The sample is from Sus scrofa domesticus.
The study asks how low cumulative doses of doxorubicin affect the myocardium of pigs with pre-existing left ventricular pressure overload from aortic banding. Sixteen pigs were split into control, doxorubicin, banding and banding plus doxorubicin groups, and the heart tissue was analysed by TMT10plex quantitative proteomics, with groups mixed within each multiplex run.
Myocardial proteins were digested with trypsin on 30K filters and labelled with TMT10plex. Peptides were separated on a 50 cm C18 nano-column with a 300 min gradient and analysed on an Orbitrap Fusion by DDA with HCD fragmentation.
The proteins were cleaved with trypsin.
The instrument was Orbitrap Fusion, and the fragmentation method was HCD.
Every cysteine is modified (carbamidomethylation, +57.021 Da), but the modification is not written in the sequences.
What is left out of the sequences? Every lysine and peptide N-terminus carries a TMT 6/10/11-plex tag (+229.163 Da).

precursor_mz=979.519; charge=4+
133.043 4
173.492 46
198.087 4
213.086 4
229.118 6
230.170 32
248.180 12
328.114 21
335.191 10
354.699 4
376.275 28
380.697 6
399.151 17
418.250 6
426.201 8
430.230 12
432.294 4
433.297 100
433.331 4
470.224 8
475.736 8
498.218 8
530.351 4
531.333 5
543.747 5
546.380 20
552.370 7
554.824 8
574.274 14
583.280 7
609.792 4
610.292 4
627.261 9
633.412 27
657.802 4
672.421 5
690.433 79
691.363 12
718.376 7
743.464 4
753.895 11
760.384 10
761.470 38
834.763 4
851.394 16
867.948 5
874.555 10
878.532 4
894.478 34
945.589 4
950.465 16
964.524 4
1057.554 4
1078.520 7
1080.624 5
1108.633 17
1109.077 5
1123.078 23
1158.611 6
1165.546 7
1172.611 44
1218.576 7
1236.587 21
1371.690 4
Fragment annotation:
433.297  y2
690.433  y5
1172.611  b18^2
761.470  y6
894.478  b12^2
230.170  intact tag
376.275  y1
633.412  y4
1123.078  b17^2
1236.587  b9
328.114  internal PDD
546.380  y3
399.151  internal PDDA
851.394  b5
950.465  b6
691.363  b4
874.555  y7
627.261  internal PDDAVE
498.218  internal PDDAV
1218.576  b9-18
552.370  internal PPK
1078.520  b7
1165.546  b8
229.118  internal VE
418.250  b2
672.421  y5-18
531.333  b3
743.464  y6-18
945.589  y8
1057.554  b16^2
133.043  immonium C(cam)
213.086  internal PD
1371.690  b22^2
Sequences that fit:
1) TSLCCVQSAPPKPATGMVPDDAVEALAGSLGK (confidence 99%)
PTMs: only the fixed ones
Monoisotopic mass: 3914.0560 Da
Share of listed intensity explained: 71%
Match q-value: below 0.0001
Precursor neutral mass: 3914.047 Da
Order not shown by the fragments: T1-S2, P10-K12, P13-G16, P19-A22, V23-E24